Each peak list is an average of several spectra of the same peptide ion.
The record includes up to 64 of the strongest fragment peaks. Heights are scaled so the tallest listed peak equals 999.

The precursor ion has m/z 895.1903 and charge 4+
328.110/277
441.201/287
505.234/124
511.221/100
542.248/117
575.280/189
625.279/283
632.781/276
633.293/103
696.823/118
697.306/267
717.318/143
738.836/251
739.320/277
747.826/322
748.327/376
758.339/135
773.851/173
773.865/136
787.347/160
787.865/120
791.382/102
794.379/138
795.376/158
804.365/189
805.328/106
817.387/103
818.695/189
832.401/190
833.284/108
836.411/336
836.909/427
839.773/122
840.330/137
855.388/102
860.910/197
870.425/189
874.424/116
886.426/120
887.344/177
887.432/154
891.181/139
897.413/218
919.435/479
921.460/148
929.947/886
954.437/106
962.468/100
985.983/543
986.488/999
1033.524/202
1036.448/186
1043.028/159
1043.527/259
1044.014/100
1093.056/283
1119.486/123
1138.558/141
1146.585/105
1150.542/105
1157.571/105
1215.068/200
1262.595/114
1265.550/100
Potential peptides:
- SQDVHTN(+0.98)GPVLDETILADPEIADAIENEKEVSK [strong]
- SQ(+0.98)DVHTNGPVLDETILADPEIADAIENEKEVSK [very weak]
The peaks do not settle the modification site.
Calculated monoisotopic mass: 3576.7319 Da
Bonds covered: 11 of 32
Source protein: Ferredoxin-dependent glutamate synthase, chloroplastic (GLSF, P23225)
Protein positions: 1329-1361
Order not shown by the fragments: S1-G8, P9-V10, A17-D18, P19-D23, A24-I25, E26-K33
Fragment ions for the leading candidate: 575.28 b11 2+, 632.78 b12 2+, 633.29 b12 2+ isotope, 697.31 b13 2+, 738.84 b14-H2O 2+, 739.32 b14-NH3 2+, 747.83 b14 2+, 748.33 b14 2+ isotope, 795.38 b15-H2O 2+, 804.37 b15 2+, 836.41 y15 2+, 836.91 y15 2+ isotope, 840.33 b8, 860.91 b16 2+, 887.43 b17-H2O 2+, 962.47 y8, 985.98 y18 2+, 986.49 y18 2+ isotope, 1033.52 y19-H2O 2+, 1036.45 b10, 1093.06 y20 2+, 1146.59 y10, 1150.54 b22-NH3 2+, 1157.57 y21 2+, 1215.07 y22 2+, 1262.60 y23-H2O 2+

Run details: The sample comes from Zea mays. The experiment used CID for fragmentation.